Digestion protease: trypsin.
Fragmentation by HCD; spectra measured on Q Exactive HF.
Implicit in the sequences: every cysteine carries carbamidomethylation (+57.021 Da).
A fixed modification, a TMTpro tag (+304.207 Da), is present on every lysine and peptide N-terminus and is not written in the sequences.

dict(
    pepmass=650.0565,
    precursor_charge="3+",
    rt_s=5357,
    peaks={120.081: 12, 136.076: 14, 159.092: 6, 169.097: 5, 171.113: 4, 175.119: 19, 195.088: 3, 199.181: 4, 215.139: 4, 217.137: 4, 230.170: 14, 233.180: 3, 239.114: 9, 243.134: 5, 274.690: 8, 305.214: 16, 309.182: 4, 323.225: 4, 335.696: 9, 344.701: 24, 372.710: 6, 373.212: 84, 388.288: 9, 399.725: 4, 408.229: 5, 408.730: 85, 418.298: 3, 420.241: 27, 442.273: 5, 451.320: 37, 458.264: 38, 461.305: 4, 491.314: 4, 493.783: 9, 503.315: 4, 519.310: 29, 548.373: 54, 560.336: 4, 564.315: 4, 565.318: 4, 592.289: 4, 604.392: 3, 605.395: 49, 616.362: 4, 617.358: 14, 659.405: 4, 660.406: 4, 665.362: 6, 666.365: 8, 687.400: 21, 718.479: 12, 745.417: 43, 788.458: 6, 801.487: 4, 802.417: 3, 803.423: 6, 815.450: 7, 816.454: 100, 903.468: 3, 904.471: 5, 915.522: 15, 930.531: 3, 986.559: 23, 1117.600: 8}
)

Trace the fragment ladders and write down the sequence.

The neutral mass is 1947.148 Da for the 3+ precursor at m/z 650.0565.

y ions in order from the C-terminus, measured from water plus a proton (19.018):
y1 451.320: +432.302 = K(+304.21)
y2 548.373: +97.053 = P
y3 605.395: +57.022 = G
y4 718.479: +113.084 = L/I
MH+ minus the last y ion: 1229.68 = residues not identified by this step

b series | from N-terminus | start H+ (1.007):
b2 503.315: +502.308 = tentatively P + T, after taking off the terminal +304.21, order unknown
b3 560.336: +57.021 = G
b4 617.358: +57.022 = G
b(n) 745.417: +128.059 = tentatively Q, or A + G, order unknown
b(n) 816.454: +71.037 = A
b(n) 915.522: +99.068 = V
b(n) 986.559: +71.037 = A
b(n) 1117.600: +131.041 = M

The complement of y 718.479 lies 113.08 from b 1117.600: L/I

That gives <gap 502.308>GG<gap 128.059>AVAMLLGPK; these steps do not settle the rest. Leu and Ile weigh the same, so both are written L.

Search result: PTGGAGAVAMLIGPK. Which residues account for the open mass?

(tmtpro)-PT accounts for the 502.308 gap (calc. 502.308).
AG accounts for the 128.059 gap (calc. 128.059).
The whole peptide comes to 1947.147 Da, against 1947.148 measured.

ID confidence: 99%
Assignments:
ion	m/z
y2(2+)	274.690
whole tag	305.214
y1	451.320
b2	503.315
y2	548.373
b3	560.336
y3	605.395
b4	617.358
y4	718.479
b6	745.417
a7	788.458
b7	816.454
b8	915.522
b9	986.559
b10	1117.600